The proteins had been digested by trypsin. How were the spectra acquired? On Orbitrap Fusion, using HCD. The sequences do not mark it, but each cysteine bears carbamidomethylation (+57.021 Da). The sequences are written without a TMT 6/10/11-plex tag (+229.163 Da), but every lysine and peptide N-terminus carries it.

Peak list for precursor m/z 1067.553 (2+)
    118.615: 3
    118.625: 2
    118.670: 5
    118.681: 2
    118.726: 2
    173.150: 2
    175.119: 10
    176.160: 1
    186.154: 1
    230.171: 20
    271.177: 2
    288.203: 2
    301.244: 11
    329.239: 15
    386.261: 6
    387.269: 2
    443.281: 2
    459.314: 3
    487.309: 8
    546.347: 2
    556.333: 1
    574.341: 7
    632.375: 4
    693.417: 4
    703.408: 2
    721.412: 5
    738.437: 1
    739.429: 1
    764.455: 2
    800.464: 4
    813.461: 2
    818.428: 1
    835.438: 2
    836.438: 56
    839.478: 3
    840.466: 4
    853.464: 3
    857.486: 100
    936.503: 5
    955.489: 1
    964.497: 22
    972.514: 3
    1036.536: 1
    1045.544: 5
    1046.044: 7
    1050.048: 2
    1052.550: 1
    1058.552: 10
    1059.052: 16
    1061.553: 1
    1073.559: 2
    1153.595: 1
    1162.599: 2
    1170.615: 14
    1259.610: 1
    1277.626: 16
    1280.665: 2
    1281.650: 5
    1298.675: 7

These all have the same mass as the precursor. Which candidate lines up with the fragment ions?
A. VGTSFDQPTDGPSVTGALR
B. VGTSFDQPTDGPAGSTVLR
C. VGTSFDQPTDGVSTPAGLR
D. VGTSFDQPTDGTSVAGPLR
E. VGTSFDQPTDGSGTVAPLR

B

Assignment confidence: near certain
Annotated peaks:
  175.119 y1
  230.171 cleaved tag
  271.177 y2-NH3
  288.203 y2
  301.244 a1
  329.239 b1
  386.261 b2
  387.269 y3
  459.314 a3
  487.309 b3
  546.347 a4
  556.333 b4-H2O
  574.341 b4
  632.375 y6
  693.417 a5
  703.408 y7
  721.412 b5
  800.464 y8
  818.428 b6-H2O
  836.438 b6
  839.478 y9-H2O
  840.466 y9-NH3
  857.486 y9
  936.503 a7
  955.489 y10-NH3
  964.497 b7
  972.514 y10
  1058.552 precursor-H2O^2+
  1059.052 precursor-NH3^2+
  1061.553 b8
  1073.559 y11
  1153.595 y12-NH3
  1162.599 b9
  1170.615 y12
  1259.610 b10-H2O
  1277.626 b10
  1280.665 y13-H2O
  1281.650 y13-NH3
  1298.675 y13